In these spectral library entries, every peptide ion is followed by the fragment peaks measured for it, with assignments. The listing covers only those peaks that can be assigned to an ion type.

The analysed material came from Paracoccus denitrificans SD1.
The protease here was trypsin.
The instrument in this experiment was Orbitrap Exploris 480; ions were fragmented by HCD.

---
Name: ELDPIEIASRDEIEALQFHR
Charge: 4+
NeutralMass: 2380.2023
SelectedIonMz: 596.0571
mz_array: [175.12, 183.15, 185.09, 211.14, 213.09, 215.14, 225.12, 229.12, 243.13, 285.64, 294.15, 312.18, 326.17, 340.15, 340.19, 350.70, 386.22, 437.20, 441.74, 455.21, 459.25, 506.77, 507.02, 524.60, 550.28, 562.30, 568.30, 570.28, 587.30, 605.31, 643.01, 675.35, 700.39, 713.70, 750.88, 771.42, 786.40, 786.90, 842.94, 882.47, 898.46, 900.46, 907.46, 964.00, 1012.52]
intensity_array: [17, 53, 15, 18, 9, 66, 30, 3, 15, 4, 3, 9, 10, 15, 18, 4, 7, 13, 3, 9, 36, 23, 28, 4, 4, 4, 4, 4, 44, 19, 9, 16, 16, 4, 12, 21, 36, 40, 39, 3, 14, 13, 100, 30, 4]
assignment: ["y1", "int PI-CO", "int DP-CO", "int PI", "int DP", "a2", "b2-H2O", "int LD", "b2", "y4-NH3²⁺", "y4²⁺", "y2", "int LDP", "b3-H2O", "int PIE", "y5²⁺", "y6²⁺", "b4-H2O", "y7-H2O²⁺", "b4", "y3", "y17⁴⁺", "y17⁴⁺ iso1", "y13³⁺", "b5-H2O", "y14³⁺", "b5", "y4-NH3", "y4", "y15³⁺", "y16³⁺", "y17³⁺", "y5", "y18³⁺", "y12²⁺", "y6", "y13²⁺", "y13²⁺ iso1", "y14²⁺", "y7-H2O", "y15-H2O²⁺", "y7", "y15²⁺", "y16²⁺", "y17²⁺"]
Match confidence: 0.99

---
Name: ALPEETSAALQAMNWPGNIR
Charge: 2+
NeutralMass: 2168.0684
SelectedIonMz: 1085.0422
mz_array: [157.13, 175.12, 199.11, 227.10, 288.20, 356.14, 457.19, 459.26, 539.29, 556.32, 615.26, 710.33, 742.40, 781.37, 799.38, 852.40, 856.44, 870.42, 983.51, 983.98, 984.46, 987.48, 992.98, 1058.52, 1111.55, 1169.56, 1186.58, 1299.66, 1370.70, 1441.74, 1528.77, 1629.81, 1758.87, 1887.91]
intensity_array: [5, 14, 10, 31, 8, 54, 26, 5, 10, 100, 9, 3, 30, 11, 13, 4, 28, 18, 3, 3, 17, 35, 5, 56, 3, 10, 65, 52, 45, 29, 27, 18, 11, 3]
assignment: ["a2", "y1", "int PE-CO", "int PE", "y2", "int PEE", "int PEET", "y4", "y5-NH3", "y5", "int PEETSA", "b7-H2O", "y6", "b8-H2O", "b8", "b9-H2O", "y7", "b9", "b10", "y18-H2O²⁺", "y18-NH3²⁺", "y8", "y18²⁺", "y9", "b11", "y10-NH3", "y10", "y11", "y12", "y13", "y14", "y15", "y16", "y17"]
Match confidence: 0.99

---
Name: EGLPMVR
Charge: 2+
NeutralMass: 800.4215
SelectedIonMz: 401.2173
mz_array: [70.07, 72.08, 84.05, 86.10, 102.06, 158.09, 159.08, 169.06, 175.12, 187.07, 201.11, 229.10, 251.64, 257.16, 272.16, 274.19, 282.14, 300.16, 308.18, 379.20, 405.23, 485.25, 502.28, 672.39]
intensity_array: [23, 5, 2, 100, 4, 1, 3, 6, 15, 16, 3, 3, 63, 1, 3, 8, 1, 1, 2, 2, 14, 3, 63, 2]
assignment: ["P immonium", "V immonium", "E-H2O immonium", "L/I immonium", "a1", "y1-NH3", "a2", "b2-H2O", "y1", "b2", "int PM-CO", "int PM", "y4²⁺", "y2-NH3", "a3", "y2", "b3-H2O", "b3", "y5²⁺", "b4-H2O", "y3", "y4-NH3", "y4", "y6"]
Match confidence: 0.99

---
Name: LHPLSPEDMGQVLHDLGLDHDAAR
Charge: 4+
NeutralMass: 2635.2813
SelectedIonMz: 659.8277
mz_array: [183.15, 201.12, 211.14, 223.16, 227.10, 251.15, 253.09, 280.17, 285.14, 298.18, 317.19, 342.13, 407.20, 429.16, 432.22, 484.25, 541.77, 548.32, 569.28, 597.29, 597.54, 610.29, 639.30, 666.84, 684.30, 697.00, 716.37, 726.01, 808.91, 854.41, 874.43, 889.44, 931.95, 967.50, 987.46, 996.47, 1035.98, 1044.99, 1079.51, 1082.52, 1088.51, 1145.06, 1219.59, 1332.66]
intensity_array: [36, 5, 25, 27, 4, 100, 3, 3, 5, 28, 11, 8, 4, 3, 5, 4, 3, 5, 17, 3, 3, 19, 5, 9, 6, 17, 7, 10, 14, 15, 14, 6, 12, 11, 4, 7, 5, 36, 3, 13, 32, 8, 11, 6]
assignment: ["int PL-CO", "int LS", "int PL", "a2", "int PE", "b2", "int HD", "int PLS-H2O", "y5²⁺", "int PLS", "y3", "int PED", "y11³⁺", "int SPED", "y4", "y9²⁺", "y10²⁺", "b5", "y5", "y22⁴⁺", "y22⁴⁺ iso1", "y11²⁺", "int PLSPED", "y12²⁺", "y6", "y19³⁺", "y13²⁺", "y20³⁺", "y15²⁺", "y8", "y16²⁺", "b8", "y17²⁺", "y9", "y18-H2O²⁺", "y18²⁺", "y19-H2O²⁺", "y19²⁺", "y20-H2O²⁺", "y10", "y20²⁺", "y21²⁺", "y11", "y12"]
Match confidence: 0.99